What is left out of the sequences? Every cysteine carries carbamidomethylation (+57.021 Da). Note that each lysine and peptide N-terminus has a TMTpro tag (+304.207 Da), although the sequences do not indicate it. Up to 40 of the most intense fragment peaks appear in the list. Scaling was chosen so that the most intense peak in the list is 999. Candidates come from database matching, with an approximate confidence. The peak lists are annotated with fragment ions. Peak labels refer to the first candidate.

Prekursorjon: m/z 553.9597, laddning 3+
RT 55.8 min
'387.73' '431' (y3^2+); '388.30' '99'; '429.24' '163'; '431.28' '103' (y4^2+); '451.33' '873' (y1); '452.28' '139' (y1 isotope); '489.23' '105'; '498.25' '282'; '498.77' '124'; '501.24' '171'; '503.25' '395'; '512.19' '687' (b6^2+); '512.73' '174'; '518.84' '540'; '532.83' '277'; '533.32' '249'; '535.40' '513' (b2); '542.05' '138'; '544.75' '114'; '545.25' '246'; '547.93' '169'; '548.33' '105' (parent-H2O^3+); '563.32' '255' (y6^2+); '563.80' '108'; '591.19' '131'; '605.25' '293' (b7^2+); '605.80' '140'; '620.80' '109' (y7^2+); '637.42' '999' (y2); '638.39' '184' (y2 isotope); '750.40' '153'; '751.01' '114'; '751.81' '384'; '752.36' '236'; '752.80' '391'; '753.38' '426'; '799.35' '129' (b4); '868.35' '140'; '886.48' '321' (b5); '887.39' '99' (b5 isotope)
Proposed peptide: DDYTSHWK - 99%
Mods: only the fixed ones
Calculated mass: 1658.8550 Da
Precursor error: +1.4 ppm
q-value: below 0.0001
Protein: PF00070 family, FAD-dependent NAD(P)-disulfide oxidoreductase (KY5_7475, A0A291QM00)
Location: 89-96
Taxon: Streptomyces formicae
Measured neutral mass: 1658.857 Da

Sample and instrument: The biological source of the sample is Streptomyces formicae. Recorded for this sample: material: whole-cell biomass; medium: SFM agar; time: 5 days growth. The proteins were cleaved with trypsin. Recorded with CID fragmentation (instrument: Orbitrap Eclipse). MS2 resolution: low (0.5 m/z tolerance).